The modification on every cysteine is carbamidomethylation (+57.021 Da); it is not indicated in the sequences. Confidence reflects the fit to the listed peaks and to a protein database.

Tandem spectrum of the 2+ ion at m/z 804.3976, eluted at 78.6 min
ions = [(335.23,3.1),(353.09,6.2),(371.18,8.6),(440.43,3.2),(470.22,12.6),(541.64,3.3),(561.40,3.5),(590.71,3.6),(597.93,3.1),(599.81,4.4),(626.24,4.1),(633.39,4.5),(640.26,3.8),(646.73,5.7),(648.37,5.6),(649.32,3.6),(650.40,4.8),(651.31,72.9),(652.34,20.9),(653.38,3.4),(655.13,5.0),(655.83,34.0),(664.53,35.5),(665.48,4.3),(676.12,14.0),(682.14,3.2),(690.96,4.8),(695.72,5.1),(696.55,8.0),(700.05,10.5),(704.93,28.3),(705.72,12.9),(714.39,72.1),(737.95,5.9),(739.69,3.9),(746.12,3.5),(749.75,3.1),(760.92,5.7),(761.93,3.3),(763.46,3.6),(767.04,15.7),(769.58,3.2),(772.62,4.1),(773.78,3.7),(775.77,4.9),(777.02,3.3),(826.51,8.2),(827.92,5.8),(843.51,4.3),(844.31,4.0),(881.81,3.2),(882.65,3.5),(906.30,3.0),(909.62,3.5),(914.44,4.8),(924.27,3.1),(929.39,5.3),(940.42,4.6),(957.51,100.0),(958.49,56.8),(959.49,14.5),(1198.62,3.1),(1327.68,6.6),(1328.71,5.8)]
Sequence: RLGLTGGGNMPGSEVY - 0.99
Chemical formula: C68H110N20O23S
Monoisotopic mass: 1606.7773 Da
Error: +2.1 ppm
Intensity explained: 49%
Bond coverage: 5 of 15
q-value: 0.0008
Taxon: Schizosaccharomyces pombe
Measured neutral mass: 1606.781 Da
Residues whose order the peaks leave open: R1-L4, T5-N9, P11-S13, V15-Y16
Ions assigned: b4 (440.43), y6-H2O (633.39), y6 (651.31), y6 isotope (652.34), b14^2 (664.53), b15-H2O^2 (704.93), b9 (826.51), b10-NH3 (940.42), b10 (957.51), b10 isotope (958.49), b13 (1198.62), b14 (1327.68), b14 isotope (1328.71)

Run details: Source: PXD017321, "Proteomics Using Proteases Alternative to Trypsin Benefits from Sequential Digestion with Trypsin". Sampled organism(s): Schizosaccharomyces pombe OY26. Setup: LTQ Orbitrap Elite, CID. Fragment masses are of low resolution, good to about 0.5 m/z.